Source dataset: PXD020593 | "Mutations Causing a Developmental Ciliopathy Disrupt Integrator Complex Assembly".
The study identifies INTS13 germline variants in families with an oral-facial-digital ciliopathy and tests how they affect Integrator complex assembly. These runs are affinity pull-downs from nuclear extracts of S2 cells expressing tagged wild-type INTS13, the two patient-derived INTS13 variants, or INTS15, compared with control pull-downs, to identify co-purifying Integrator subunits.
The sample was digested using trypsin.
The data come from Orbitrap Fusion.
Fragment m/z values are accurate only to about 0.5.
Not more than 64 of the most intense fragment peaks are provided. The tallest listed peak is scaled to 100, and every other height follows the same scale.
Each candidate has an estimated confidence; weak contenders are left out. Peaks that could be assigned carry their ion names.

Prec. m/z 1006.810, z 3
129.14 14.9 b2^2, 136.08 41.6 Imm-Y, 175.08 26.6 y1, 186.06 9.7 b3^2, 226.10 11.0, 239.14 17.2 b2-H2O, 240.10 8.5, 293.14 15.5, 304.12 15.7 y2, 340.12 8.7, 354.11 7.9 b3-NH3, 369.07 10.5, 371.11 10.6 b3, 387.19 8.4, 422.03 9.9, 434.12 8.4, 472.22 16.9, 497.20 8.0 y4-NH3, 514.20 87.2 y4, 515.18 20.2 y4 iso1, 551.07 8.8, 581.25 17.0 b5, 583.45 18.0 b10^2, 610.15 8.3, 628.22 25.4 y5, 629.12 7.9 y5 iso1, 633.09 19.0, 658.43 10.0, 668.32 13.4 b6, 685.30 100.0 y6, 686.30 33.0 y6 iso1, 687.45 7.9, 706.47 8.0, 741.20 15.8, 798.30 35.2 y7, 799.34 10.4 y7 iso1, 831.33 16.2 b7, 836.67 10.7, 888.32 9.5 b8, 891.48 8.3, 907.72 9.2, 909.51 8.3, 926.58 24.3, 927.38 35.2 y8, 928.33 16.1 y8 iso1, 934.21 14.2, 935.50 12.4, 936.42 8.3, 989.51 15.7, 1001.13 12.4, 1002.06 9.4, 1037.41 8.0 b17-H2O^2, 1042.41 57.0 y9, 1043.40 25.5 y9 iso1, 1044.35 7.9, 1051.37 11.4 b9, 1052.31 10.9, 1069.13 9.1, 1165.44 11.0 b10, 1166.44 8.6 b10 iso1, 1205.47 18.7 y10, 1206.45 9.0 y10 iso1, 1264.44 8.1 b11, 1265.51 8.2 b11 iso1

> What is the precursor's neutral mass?
3017.408 Da, obtained as 3 × (m/z − 1.00728).

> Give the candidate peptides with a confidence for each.
KQNPLSYGYNVYEEQYDELGNPIER (99%)

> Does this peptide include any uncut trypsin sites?
Missed cleavage count: 1; located after K1.

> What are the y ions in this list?
y1, y2, y4, y5, y6, y7, y8, y9 and y10.